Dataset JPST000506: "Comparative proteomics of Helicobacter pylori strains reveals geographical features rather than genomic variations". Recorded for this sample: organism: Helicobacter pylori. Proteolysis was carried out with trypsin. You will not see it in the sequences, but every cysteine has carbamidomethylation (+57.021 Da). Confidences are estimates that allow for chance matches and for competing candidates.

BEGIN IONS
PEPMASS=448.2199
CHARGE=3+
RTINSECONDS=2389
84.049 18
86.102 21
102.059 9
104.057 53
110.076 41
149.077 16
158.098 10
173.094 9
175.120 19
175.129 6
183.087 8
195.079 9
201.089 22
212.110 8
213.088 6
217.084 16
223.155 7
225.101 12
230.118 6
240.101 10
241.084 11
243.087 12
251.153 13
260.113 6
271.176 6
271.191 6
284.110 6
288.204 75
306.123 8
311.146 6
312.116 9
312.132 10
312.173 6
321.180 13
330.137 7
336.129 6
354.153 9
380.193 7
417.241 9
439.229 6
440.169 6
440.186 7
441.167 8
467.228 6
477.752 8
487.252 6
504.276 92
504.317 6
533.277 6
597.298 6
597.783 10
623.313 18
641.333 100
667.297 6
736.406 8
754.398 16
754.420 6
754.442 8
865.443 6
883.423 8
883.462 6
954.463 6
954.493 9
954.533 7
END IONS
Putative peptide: MQEAEIHSEIR, very high
Formula: C55H91N17O20S
Calculated monoisotopic mass: 1341.6347 Da
Precursor error: +2.4 ppm
Intensity explained: 41%
Bonds covered: 8 of 10
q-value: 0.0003
Precursor neutral mass: 1341.638 Da
Order not fixed by the main ion series: M1-E3
Fragment assignments: 175.120 -> y1+; 271.176 -> y2-NH3+; 288.204 -> y2+; 380.193 -> int(EIH); 417.241 -> y3+; 477.752 -> y8++; 487.252 -> y4-NH3+; 504.276 -> y4+; 597.298 -> y10-H2O++; 597.783 -> y10-NH3++; 641.333 -> y5+; 736.406 -> y6-H2O+; 754.420 -> y6+; 865.443 -> y7-H2O+; 883.462 -> y7+; 954.493 -> y8+